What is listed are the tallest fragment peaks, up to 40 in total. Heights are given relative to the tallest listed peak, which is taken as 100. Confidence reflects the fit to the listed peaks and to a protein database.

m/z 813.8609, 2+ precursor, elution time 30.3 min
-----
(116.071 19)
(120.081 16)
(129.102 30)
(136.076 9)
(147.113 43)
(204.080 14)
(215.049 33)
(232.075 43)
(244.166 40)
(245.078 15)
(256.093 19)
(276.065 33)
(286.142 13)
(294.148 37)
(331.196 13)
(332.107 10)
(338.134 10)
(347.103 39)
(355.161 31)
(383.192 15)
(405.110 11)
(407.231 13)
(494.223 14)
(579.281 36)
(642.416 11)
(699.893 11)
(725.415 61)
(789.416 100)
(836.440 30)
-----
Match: AC(+57.02)DESFQPLGDIM(+15.99)K
Chance of being right: 0.99
Other possibilities: n/a
Intensity explained: 69%; Source protein: GRB10-interacting GYF protein 2 (GIGYF2, Q6Y7W6); Species: Homo sapiens; Observed mass: 1625.707 Da
Peak annotations: {"789.416": "y7", "725.415": "y7-CH4SO", "232.075": "b2", "147.113": "y1", "347.103": "b3", "294.148": "y2", "579.281": "y5", "276.065": "internal-C(+57.02)D", "129.102": "y1-H2O", "120.081": "imm. F", "383.192": "internal-PLGD", "245.078": "internal-DE", "204.080": "a2", "407.231": "y3", "286.142": "internal-LGD", "405.110": "internal-C(+57.02)DE", "332.107": "internal-DES"}

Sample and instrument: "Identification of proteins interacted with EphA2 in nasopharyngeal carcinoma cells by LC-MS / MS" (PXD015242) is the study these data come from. organism=Homo sapiens. Protein cleavage by trypsin. The measurements used Q Exactive as the mass spectrometer and HCD for fragmentation.